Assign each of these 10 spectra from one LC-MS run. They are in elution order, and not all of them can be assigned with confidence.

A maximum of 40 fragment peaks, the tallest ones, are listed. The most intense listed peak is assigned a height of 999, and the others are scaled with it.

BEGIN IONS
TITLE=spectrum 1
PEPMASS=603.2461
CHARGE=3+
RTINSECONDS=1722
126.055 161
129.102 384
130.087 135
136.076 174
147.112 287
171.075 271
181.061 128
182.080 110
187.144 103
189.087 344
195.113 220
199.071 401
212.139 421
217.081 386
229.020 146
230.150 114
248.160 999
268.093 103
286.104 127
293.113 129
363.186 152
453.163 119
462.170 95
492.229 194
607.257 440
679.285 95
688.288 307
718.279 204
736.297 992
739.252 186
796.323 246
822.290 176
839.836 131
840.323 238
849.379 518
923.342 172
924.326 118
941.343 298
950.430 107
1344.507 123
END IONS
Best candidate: no confident match

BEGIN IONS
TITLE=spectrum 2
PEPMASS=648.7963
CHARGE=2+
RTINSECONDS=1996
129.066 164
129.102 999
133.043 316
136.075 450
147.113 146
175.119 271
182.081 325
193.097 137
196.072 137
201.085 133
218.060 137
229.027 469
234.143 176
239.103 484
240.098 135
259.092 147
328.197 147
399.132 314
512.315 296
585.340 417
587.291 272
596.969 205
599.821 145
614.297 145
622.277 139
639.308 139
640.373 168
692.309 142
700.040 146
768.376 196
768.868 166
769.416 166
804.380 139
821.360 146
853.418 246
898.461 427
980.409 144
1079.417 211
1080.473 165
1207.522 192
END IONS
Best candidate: KAQALQEEC[Carbamidomethyl]GY
Conf.: 0.99
Elemental formula: C54H85N15O20S; Share of listed intensity explained: 33%; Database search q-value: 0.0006
Fragment matches: {"y1": 182.081, "y2": 239.103, "y3": 399.132, "b3": 328.197, "b5": 512.315, "b6": 640.373, "b7": 769.416, "b8": 898.461, "C(cam) immonium": 133.043, "Y immonium": 136.075}

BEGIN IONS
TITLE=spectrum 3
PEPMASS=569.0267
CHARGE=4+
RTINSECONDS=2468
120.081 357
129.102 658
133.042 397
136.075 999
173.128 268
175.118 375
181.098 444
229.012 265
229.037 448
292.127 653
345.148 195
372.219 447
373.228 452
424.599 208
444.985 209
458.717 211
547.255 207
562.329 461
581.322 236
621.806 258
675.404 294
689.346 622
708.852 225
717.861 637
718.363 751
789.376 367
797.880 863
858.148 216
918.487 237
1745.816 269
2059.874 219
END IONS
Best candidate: YQVSSLC[Carbamidomethyl]GTDNEDKITTGKR at M+1
Conf.: 0.90
Elemental formula: C93H154N28O36S; Share of listed intensity explained: 57%; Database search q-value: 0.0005
Fragment matches: {"y1": 175.118, "y5": 562.329, "y6": 675.404, "y10²⁺": 581.322, "y12²⁺": 689.346, "y13²⁺": 717.861, "y14²⁺": 797.880, "b2": 292.127, "y13-H2O²⁺": 708.852, "y14-NH3²⁺": 789.376, "b5-H2O": 547.255, "C(cam) immonium": 133.042, "Y immonium": 136.075, "y13²⁺ 13C": 718.363}

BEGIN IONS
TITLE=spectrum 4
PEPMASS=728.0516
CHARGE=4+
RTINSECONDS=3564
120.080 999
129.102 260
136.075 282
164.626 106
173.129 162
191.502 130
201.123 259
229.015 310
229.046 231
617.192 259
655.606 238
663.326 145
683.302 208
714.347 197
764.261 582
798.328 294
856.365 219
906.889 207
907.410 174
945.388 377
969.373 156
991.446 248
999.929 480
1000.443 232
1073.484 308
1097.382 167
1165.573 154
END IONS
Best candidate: C[Pyro-carbamidomethyl]RDDSFFGETSHNYHKFDSEYER
Conf.: 0.35
Fragment matches: {"y5": 683.302, "y6": 798.328, "y7": 945.388, "y8": 1073.484, "y13²⁺": 856.365, "y14²⁺": 906.889, "y16²⁺": 999.929, "b5": 617.192, "b6": 764.261, "b9": 1097.382, "b16³⁺": 655.606, "F immonium": 120.080, "Y immonium": 136.075}

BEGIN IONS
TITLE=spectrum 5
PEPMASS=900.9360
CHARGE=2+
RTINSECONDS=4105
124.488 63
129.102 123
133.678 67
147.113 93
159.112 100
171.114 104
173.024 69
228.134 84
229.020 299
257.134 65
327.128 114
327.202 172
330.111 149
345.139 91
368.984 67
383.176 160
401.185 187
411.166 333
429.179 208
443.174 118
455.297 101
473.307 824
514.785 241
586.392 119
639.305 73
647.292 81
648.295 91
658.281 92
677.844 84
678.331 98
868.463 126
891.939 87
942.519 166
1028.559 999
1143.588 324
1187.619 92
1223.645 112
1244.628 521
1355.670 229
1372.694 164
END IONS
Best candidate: C[Pyro-carbamidomethyl]VSVQTDPTDEIPTKK
Conf.: 0.70
Fragment matches: {"y1": 147.113, "y4": 473.307, "y5": 586.392, "y9": 1028.559, "y9²⁺": 514.785, "y10": 1143.588, "y11": 1244.628, "y12": 1372.694, "b3": 330.111, "b4": 429.179, "b6": 658.281, "y1-H2O": 129.102, "y4-H2O": 455.297, "y12-NH3": 1355.670, "y12-H2O²⁺": 677.844, "y12-NH3²⁺": 678.331, "b4-H2O": 411.166, "a4": 401.185, "prec-H2O²⁺": 891.939, "internal-VQ": 228.134, "internal-QTD-H2O": 327.128, "internal-PTK": 327.202, "internal-QTD": 345.139, "internal-PTDE": 443.174}

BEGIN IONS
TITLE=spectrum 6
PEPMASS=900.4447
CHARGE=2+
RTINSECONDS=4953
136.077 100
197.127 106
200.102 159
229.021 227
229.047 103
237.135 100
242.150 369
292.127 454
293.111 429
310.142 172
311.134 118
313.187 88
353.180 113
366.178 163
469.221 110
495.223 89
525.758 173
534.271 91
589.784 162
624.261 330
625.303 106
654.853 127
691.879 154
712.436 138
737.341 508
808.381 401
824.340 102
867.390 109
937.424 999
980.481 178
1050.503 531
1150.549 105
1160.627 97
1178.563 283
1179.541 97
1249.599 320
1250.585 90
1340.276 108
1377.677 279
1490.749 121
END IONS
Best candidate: VHEEEIAELQAQIQY
Conf.: 0.99
Elemental formula: C79H122N20O28; Share of listed intensity explained: 76%; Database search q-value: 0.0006
Fragment matches: {"y2": 310.142, "b2": 237.135, "b3": 366.178, "b4": 495.223, "b5": 624.261, "b6": 737.341, "b7": 808.381, "b8": 937.424, "b8²⁺": 469.221, "b9": 1050.503, "b9²⁺": 525.758, "b10": 1178.563, "b10²⁺": 589.784, "b11": 1249.599, "b11²⁺": 625.303, "b12": 1377.677, "b13": 1490.749, "y2-H2O": 292.127, "y2-NH3": 293.111, "internal-QA": 200.102, "internal-LQ": 242.150, "internal-LQA": 313.187, "Y immonium": 136.077}

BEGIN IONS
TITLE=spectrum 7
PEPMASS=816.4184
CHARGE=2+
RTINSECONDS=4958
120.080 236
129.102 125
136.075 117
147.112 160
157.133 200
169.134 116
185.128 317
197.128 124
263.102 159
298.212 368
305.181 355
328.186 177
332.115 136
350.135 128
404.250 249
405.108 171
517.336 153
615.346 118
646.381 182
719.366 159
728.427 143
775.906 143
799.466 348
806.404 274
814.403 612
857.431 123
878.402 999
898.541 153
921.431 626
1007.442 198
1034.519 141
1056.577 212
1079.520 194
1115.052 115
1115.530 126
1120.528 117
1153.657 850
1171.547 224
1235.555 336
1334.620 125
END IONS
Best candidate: AILVDLEP[Oxidation]GTMDSVR
Conf.: 0.20
Other candidates: AILVDLEPGTM[Oxidation]DSVR, 0.15
Fragment matches, assuming the first: {"y8": 878.402, "y9": 1007.442, "y10": 1120.528, "y11": 1235.555, "y12": 1334.620, "b2": 185.128, "b3": 298.212, "a2": 157.133, "internal-LVD": 328.186}

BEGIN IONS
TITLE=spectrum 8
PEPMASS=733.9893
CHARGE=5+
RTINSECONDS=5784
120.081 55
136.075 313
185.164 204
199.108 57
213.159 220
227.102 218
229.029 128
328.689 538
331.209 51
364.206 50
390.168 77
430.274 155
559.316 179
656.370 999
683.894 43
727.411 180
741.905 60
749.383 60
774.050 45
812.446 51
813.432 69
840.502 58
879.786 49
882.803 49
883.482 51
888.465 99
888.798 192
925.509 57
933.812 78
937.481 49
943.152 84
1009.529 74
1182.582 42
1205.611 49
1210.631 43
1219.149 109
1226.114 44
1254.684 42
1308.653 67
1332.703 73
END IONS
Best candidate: IVISDFHLAKLEN[Deamidated]GLIKEPC[Carbamidomethyl]GTPEYLAPEVVGR
Conf.: 0.75
Fragment matches: {"y3": 331.209, "y4": 430.274, "y5": 559.316, "y6": 656.370, "y6²⁺": 328.689, "y7": 727.411, "y7²⁺": 364.206, "y8": 840.502, "b2": 213.159, "b7": 812.446, "b8": 925.509, "b12²⁺": 683.894, "b22²⁺": 1219.149, "b24³⁺": 888.465, "b22-NH3²⁺": 1210.631, "a2": 185.164, "internal-TP": 199.108, "internal-EP": 227.102, "internal-PEY": 390.168, "F immonium": 120.081, "Y immonium": 136.075, "b24³⁺ 13C": 888.798}

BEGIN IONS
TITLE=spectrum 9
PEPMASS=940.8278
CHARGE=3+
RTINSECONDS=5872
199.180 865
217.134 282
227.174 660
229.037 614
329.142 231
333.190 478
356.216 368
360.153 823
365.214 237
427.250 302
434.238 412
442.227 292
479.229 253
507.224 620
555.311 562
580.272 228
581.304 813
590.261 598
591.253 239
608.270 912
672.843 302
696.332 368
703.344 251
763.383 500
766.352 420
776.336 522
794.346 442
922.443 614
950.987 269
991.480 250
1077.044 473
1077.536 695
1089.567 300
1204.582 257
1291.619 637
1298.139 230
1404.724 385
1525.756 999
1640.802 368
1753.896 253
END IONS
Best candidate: LLEAQIATGGIIDPEESHRLPVEVAY
Conf.: 0.90
Elemental formula: C126H202N32O41; Share of listed intensity explained: 29%; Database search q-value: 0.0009
Fragment matches: {"y13": 1525.756, "y13²⁺": 763.383, "y20²⁺": 1077.044, "b2": 227.174, "b3": 356.216, "b4": 427.250, "b5": 555.311, "a2": 199.180, "internal-EAQ": 329.142, "internal-LEAQ": 442.227}

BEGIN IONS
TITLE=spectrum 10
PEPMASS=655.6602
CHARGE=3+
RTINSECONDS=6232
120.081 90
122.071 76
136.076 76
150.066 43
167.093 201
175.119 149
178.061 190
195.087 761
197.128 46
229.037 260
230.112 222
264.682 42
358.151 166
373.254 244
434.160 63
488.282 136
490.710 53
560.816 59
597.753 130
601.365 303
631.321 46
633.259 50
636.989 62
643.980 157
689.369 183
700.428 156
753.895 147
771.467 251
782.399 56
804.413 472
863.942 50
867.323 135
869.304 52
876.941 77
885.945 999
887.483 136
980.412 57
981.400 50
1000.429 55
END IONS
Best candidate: GHYTEGAELVDAVLDVVR with a sodium ion in place of a proton (+21.982 Da); the site is not settled
Conf.: 0.90
Fragment matches: {"y1": 175.119, "y3": 373.254, "y4": 488.282, "y5": 601.365, "y6": 700.428, "y7": 771.467, "y13²⁺": 689.369, "y14²⁺": 753.895, "y15²⁺": 804.413, "y16²⁺": 885.945, "b2": 195.087, "b3": 358.151, "b8": 867.323, "b8²⁺": 434.160, "b9": 980.412, "b9²⁺": 490.710, "b11²⁺": 597.753, "y16-H2O²⁺": 876.941, "a2": 167.093, "Y immonium": 136.076}

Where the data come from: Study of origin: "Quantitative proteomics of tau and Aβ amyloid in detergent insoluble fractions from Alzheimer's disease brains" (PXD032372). The biological source of the sample is Homo sapiens. Sample details: material: frontal cortex; clinical group: Alzheimer's disease. The protease used was trypsin. The fragmentation method was HCD, and the measurements were made on Orbitrap Eclipse.